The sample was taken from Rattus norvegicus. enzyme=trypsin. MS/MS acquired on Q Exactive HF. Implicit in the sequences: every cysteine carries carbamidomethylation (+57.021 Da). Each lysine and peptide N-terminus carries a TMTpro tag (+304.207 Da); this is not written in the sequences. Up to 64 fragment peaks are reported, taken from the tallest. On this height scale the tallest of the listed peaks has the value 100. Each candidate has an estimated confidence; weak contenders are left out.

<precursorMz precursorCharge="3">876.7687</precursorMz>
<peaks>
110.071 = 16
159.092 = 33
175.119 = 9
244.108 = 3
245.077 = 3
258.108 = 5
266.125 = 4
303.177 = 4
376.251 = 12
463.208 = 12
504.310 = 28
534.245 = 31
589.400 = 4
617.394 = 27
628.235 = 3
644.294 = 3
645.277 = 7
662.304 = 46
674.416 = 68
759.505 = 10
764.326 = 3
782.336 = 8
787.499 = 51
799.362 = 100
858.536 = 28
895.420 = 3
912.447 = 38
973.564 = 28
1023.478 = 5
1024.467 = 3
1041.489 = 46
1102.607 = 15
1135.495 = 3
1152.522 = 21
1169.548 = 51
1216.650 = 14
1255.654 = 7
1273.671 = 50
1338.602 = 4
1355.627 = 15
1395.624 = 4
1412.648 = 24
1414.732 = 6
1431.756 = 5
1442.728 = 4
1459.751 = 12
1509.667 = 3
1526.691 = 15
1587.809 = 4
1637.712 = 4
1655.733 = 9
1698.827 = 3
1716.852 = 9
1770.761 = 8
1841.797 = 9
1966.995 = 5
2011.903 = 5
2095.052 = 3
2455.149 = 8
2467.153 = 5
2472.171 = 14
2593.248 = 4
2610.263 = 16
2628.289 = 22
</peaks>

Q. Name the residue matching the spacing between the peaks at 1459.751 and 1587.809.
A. gap=128.058; residue=glutamine (Q); residue mass=128.059

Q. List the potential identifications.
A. AQLGIADENGWQEIHQACQR
Confidence: 99%

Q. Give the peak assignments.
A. imm(H) = 110.071, imm(W) = 159.092, y1+ = 175.119, GW internal = 244.108, DE internal = 245.077, QE internal = 258.108, HQ internal = 266.125, y2+ = 303.177, b1+ = 376.251, y3+ = 463.208, b2+ = 504.310, y4+ = 534.245, a3+ = 589.400, b3+ = 617.394, y5-NH3+ = 645.277, y5+ = 662.304, b4+ = 674.416, a5+ = 759.505, y6-NH3+ = 782.336, b5+ = 787.499, y6+ = 799.362, b6+ = 858.536, y7-NH3+ = 895.420, y7+ = 912.447, b7+ = 973.564, y8-H2O+ = 1023.478, y8-NH3+ = 1024.467, y8+ = 1041.489, b8+ = 1102.607, y9-NH3+ = 1152.522, y9+ = 1169.548, b9+ = 1216.650, b10-H2O+ = 1255.654, b10+ = 1273.671, y10-NH3+ = 1338.602, y10+ = 1355.627, y11-NH3+ = 1395.624, y11+ = 1412.648, a11+ = 1431.756, b11-NH3+ = 1442.728, b11+ = 1459.751, y12-NH3+ = 1509.667, y12+ = 1526.691, b12+ = 1587.809, y13-H2O+ = 1637.712, y13+ = 1655.733, b13-H2O+ = 1698.827, b13+ = 1716.852, y14+ = 1770.761, y15+ = 1841.797, b15+ = 1966.995, y17+ = 2011.903, b16+ = 2095.052, precursor+ = 2628.289

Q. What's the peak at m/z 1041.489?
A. It is y8+ at m/z 1041.489: the last 8 residues (EIHQACQR), charge 1+.